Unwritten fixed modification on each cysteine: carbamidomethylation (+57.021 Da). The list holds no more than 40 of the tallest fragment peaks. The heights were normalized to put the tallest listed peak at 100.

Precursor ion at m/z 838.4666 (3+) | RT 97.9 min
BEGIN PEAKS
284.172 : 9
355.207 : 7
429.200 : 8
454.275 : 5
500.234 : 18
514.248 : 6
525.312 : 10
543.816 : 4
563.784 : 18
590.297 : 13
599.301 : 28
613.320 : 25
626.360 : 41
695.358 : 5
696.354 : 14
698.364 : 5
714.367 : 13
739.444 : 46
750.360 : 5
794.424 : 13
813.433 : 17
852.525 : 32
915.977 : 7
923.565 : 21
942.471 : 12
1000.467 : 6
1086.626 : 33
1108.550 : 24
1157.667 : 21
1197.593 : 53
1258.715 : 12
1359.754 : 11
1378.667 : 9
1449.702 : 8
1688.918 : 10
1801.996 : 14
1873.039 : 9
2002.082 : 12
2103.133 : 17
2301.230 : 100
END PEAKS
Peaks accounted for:
284.17,y2
355.21,y3
454.28,y4
525.31,y5
626.36,y6
739.44,y7
852.53,y8
923.57,y9
1086.63,y10
543.82,y10++
1157.67,y11
1258.72,y12
1359.75,y13
1688.92,y16
1802.00,y17
1873.04,y18
2002.08,y19
2103.13,y20
2301.23,y22
429.20,PTTE internal
500.23,PTTEA internal
613.32,PTTEAI internal
Suggested sequence: LVPTTEAITVETTAYALLTAVAHK
Probability: 99%
Modifications: none
Matched intensity: 65%
Bond coverage: 18 of 23
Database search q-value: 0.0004
Residues the ladder does not order: L1-V2, P3-T4, T9-E11, H23-K24

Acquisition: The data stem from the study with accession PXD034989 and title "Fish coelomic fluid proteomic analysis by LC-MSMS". Proteolytic enzyme: trypsin. For these measurements the instrument was timsTOF Pro.